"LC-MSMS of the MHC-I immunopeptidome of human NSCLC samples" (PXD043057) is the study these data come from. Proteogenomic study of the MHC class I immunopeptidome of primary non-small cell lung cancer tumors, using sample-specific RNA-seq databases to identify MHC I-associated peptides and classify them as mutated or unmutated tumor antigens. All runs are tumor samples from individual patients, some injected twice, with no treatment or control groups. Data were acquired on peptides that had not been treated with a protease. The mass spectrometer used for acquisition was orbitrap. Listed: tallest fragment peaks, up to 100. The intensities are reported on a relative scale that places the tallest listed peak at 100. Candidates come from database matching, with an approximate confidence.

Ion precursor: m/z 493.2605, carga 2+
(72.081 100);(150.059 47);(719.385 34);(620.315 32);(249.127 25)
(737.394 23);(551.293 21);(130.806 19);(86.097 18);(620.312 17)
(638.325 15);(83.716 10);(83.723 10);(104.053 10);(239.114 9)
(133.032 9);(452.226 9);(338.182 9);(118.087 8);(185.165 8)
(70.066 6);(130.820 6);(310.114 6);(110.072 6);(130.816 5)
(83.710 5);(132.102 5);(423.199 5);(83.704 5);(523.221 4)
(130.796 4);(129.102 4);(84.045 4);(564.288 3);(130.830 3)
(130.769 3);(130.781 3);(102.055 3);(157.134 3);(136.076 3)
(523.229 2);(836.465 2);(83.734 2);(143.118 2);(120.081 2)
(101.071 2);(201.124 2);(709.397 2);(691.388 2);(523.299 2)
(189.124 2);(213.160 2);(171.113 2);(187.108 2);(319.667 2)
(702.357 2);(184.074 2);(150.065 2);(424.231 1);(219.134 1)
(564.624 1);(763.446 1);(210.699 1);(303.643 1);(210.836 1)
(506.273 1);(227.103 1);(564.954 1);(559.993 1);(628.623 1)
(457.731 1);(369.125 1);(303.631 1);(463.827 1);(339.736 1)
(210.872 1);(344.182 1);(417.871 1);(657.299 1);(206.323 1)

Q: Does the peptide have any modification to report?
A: No, there is none to report.

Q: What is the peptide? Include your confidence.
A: THVNALTVM
How sure: 99%
Competing matches: nothing close

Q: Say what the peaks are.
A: 150.059: y(1) +M, 249.127: y(2) +V, 239.114: b(2) +TH, 338.182: b(3) +V, 452.226: b(4) +N, 737.394: b(7) +ALT, 836.465: b(8) +V, 719.385: b(7)-H2O, 424.231: a(4), 709.397: a(7), 201.124: TV internal, 72.081: imm V, 86.097: imm L/I, 104.053: imm M, 110.072: imm H